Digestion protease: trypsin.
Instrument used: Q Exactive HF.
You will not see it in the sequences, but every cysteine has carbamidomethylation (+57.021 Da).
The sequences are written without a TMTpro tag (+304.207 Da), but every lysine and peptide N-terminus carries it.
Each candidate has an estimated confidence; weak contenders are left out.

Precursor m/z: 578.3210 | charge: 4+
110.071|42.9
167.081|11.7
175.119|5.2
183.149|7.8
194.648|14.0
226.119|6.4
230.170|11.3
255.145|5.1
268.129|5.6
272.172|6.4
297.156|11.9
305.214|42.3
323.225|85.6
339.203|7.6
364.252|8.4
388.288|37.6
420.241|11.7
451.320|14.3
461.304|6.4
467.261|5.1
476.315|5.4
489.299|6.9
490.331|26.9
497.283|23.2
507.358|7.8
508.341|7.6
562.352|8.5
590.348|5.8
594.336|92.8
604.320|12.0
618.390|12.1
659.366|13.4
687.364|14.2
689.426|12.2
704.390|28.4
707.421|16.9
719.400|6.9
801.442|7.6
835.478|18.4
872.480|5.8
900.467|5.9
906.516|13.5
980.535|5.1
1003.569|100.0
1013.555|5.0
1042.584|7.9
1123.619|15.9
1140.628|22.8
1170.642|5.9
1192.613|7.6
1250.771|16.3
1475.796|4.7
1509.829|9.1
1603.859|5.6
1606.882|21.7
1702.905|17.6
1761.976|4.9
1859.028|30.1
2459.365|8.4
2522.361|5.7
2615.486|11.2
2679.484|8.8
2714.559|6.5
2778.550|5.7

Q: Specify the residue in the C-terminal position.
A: Arginine (R)

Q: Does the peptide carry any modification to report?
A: No, none.

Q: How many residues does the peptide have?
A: 18 residues.

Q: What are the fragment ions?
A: {"175.119": "y1 +R", "272.172": "y2 +P", "497.283": "y4 +PQ", "594.336": "y5 +P", "707.421": "y6 +L", "835.478": "y7 +Q", "906.516": "y8 +A", "1003.569": "y9 +P", "1140.628": "y10 +H", "1509.829": "y13 +LQQ", "1606.882": "y14 +P", "489.299": "b2 +PS", "590.348": "b3 +T", "704.390": "b4 +N", "801.442": "b5 +P", "1042.584": "b7 +LQ", "1170.642": "b8 +Q", "1475.796": "b11 +HPA", "1603.859": "b12 +Q", "255.145": "y2-NH3", "687.364": "b4-NH3", "461.304": "a2", "562.352": "a3", "226.119": "internal PQ", "297.156": "internal PAQ", "339.203": "internal PLQ", "467.261": "internal PLQQ", "604.320": "internal PLQQH", "110.071": "imm. H", "305.214": "cleaved tag"}

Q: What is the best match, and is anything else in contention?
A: PSTNPLQQHPAQLPPQPR
Confidence: 99%
Other possibilities: none close

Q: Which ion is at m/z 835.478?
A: What appears at m/z 835.478 is y7, namely the last 7 residues (QLPPQPR), charge 1+.

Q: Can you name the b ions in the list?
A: b2, b3, b4, b5, b7, b8, b11 and b12.